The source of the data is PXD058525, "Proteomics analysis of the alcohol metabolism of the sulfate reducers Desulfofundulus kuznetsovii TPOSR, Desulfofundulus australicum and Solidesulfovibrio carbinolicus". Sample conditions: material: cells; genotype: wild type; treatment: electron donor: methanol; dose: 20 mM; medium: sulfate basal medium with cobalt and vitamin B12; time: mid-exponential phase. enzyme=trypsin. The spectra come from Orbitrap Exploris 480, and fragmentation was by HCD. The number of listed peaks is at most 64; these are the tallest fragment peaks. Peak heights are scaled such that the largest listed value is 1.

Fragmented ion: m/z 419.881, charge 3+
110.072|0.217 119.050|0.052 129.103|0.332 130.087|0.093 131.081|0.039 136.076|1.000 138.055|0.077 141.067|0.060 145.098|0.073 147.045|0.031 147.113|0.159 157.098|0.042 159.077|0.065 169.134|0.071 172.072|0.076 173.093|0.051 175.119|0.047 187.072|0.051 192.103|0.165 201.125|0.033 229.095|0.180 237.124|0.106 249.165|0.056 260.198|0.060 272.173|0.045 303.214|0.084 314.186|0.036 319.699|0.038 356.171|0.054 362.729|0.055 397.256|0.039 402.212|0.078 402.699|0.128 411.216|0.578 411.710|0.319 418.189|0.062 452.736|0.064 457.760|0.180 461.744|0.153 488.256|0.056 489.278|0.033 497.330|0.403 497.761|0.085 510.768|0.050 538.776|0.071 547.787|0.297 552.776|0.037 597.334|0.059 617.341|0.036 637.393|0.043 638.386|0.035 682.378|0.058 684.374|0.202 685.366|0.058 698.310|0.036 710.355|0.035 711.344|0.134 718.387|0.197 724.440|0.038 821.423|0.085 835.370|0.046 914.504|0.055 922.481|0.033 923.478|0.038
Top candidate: YTATHSAEHLK (prob. 0.99)
Mods: none | Chemical formula: C55H84N16O18 | Bonds covered: 8 of 10 | From protein: Small ribosomal subunit protein bS18 (rpsR, A0A4P6HMZ9) | Protein positions: 73-83 | Precursor neutral mass: 1256.621 Da
Annotation: 110.072 Imm-H | 129.103 y1-H2O | 130.087 y1-NH3 | 131.081 int. SA-CO | 136.076 Imm-Y | 141.067 int. SA-H2O | 145.098 int. TA-CO | 147.113 y1 | 159.077 int. SA | 173.093 int. TA | 237.124 a2 | 260.198 y2 | 397.256 y3 | 402.212 y7-H2O++ | 402.699 y7-NH3++ | 411.216 y7++ | 452.736 y8-H2O++ | 461.744 y8++ | 488.256 y9-H2O++ | 538.776 y10-H2O++ | 547.787 y10++ | 597.334 y5 | 684.374 y6 | 821.423 y7 | 922.481 y8 | 923.478 y8 M+1